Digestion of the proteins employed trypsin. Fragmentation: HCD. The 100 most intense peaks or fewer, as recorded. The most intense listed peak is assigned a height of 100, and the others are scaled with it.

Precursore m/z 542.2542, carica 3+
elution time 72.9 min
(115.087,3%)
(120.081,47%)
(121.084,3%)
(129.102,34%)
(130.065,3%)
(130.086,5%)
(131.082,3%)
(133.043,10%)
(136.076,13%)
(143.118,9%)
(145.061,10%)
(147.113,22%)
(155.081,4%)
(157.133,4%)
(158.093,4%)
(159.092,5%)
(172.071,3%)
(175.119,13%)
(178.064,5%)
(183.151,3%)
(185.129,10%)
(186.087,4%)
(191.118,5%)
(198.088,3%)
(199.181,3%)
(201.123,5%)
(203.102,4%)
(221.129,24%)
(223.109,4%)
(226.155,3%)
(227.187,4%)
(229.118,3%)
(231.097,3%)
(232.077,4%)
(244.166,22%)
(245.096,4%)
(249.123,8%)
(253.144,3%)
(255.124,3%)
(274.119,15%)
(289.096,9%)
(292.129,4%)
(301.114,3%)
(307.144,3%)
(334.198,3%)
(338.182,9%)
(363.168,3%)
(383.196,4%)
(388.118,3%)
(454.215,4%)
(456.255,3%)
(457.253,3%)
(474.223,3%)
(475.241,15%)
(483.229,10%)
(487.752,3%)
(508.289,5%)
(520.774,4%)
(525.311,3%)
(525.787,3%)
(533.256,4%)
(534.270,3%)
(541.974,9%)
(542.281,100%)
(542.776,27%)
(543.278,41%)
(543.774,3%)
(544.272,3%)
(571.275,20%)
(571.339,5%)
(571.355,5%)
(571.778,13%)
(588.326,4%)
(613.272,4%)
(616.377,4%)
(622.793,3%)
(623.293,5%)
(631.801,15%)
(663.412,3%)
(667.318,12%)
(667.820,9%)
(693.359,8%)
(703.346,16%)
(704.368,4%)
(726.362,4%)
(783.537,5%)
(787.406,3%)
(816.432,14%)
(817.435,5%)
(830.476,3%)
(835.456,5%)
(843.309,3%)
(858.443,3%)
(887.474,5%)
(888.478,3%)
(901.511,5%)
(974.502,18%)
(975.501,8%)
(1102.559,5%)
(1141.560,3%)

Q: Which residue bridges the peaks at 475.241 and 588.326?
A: With a residue mass of 113.084, leucine or isoleucine (L/I) matches the gap of 113.085.

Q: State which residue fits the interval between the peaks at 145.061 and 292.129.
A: The residue mass of phenylalanine (F) is 147.068, which matches the gap of 147.068.

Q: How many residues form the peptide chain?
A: 13 residues in total.

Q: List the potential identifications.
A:
1. [Carbamyl]-TFAC[Carbamidomethyl]QSALDIHYR (99%)

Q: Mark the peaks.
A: 120.081 imm. F; 974.502 y8; 703.346 y5; 274.119 b2-H2O; 475.241 y3; 631.801 y10 2+; 816.432 y6; 136.076 imm. Y; 175.119 y1; 667.318 y11 2+; 133.043 imm. C(cam); 145.061 b1; 338.182 y2; 667.820 y11 2+ isotope; 975.501 y8 isotope; 817.435 y6 isotope; 1102.559 y9; 887.474 y7; 623.293 y10-NH3 2+; 292.129 b2; 158.093 y1-NH3; 588.326 y4; 888.478 y7 isotope; 487.752 y8 2+; 363.168 b3; 622.793 y10-H2O 2+; 121.084 imm. F isotope